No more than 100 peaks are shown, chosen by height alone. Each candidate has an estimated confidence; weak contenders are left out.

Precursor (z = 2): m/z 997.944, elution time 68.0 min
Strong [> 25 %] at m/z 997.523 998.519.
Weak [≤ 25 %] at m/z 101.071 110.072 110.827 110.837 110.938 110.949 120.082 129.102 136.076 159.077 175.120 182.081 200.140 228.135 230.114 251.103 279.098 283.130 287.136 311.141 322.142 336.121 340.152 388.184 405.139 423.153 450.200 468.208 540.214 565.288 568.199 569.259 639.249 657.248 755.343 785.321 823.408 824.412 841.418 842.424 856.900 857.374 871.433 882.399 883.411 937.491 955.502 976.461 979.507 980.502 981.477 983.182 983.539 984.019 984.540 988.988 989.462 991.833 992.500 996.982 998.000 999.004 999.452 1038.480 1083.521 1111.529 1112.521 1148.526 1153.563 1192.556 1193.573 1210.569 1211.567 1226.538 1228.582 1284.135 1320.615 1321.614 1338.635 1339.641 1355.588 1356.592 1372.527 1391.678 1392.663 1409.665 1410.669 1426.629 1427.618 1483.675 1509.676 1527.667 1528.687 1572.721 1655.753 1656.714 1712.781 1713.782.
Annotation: 182.08 [y1+] | 283.13 [y2+] | 340.15 [y3+] | 468.21 [y4+] | 569.26 [y5+] | 1153.56 [y10+] | 1210.57 [y11+] | 1338.64 [y12+] | 1409.67 [y13+] | 1572.72 [y14+] | 279.10 [b2+] | 336.12 [b3+] | 423.15 [b4+] | 657.25 [b6+] | 785.32 [b7+] | 1111.53 [b10+] | 1226.54 [b11+] | 1355.59 [b12+] | 1426.63 [b13+] | 1527.67 [b14+] | 1655.75 [b15+] | 1712.78 [b16+] | 322.14 [y3-H2O+] | 450.20 [y4-H2O+] | 1192.56 [y11-H2O+] | 1320.62 [y12-H2O+] | 1321.61 [y12-NH3+] | 1391.68 [y13-H2O+] | 1392.66 [y13-NH3+] | 405.14 [b4-H2O+] | 568.20 [b5-H2O+] | 639.25 [b6-H2O+] | 1509.68 [b14-H2O+] | 755.34 [b14-H2O++] | 251.10 [a2+] | 1083.52 [a10+] | 287.14 [internal TQG] | 388.18 [internal TQGT] | 101.07 [Q immonium] | 136.08 [Y immonium] | 1211.57 [y11+ isotope] | 1339.64 [y12+ isotope] | 1356.59 [b12+ isotope] | 1410.67 [y13+ isotope] | 1713.78 [b16+ isotope]
Peptide: DYGSYAQGRIN[+0.9840]EATQGTY (0.99)
Modifications: deamidation on N11 | Chemical formula: C85H123N23O33 | Calculated monoisotopic mass: 1993.8654 Da | Explained intensity: 16% | Bonds covered: 15 of 17 | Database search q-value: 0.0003 | Neutral mass: 1993.873 Da

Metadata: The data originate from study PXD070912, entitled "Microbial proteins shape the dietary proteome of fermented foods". For digestion, trypsin was used. Instrument used: Orbitrap Exploris 480. Fragmentation used: HCD.